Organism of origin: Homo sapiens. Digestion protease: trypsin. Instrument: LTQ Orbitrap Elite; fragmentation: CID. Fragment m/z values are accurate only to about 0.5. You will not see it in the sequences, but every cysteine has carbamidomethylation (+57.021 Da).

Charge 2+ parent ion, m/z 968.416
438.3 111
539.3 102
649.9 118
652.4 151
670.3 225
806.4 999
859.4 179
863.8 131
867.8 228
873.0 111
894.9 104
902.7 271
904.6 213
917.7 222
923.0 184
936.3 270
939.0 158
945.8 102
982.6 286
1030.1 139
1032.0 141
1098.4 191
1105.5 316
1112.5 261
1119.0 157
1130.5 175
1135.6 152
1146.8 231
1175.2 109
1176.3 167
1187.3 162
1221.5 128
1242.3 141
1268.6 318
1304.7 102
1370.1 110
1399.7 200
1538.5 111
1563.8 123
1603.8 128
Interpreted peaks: 806.4 y7+; 1268.6 y11+; 1105.5 y10+; 1112.5 b10-H2O+; 1399.7 y12+; 859.4 y15++; 1130.5 b10+; 652.4 y5+; 1603.8 y14+; 438.3 y3+; 539.3 y4+
Candidate peptides:
#1 SMNGFMYGNQPGLTMCK: secure
Mods: only the fixed ones; Elemental formula: C81H126N22O25S4; Theoretical neutral mass: 1934.8147 Da; Intensity explained: 38%; Bond coverage: 9 of 16; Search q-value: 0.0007; From protein: Ceruloplasmin (CP, P00450); Protein's organism: Homo sapiens; Observed mass: 1934.817 Da; Cleavage: one end was not made by the enzyme; Residues the ladder does not order: S1-M2, G4-F5, G8-Q10, P11-G12, M15-K17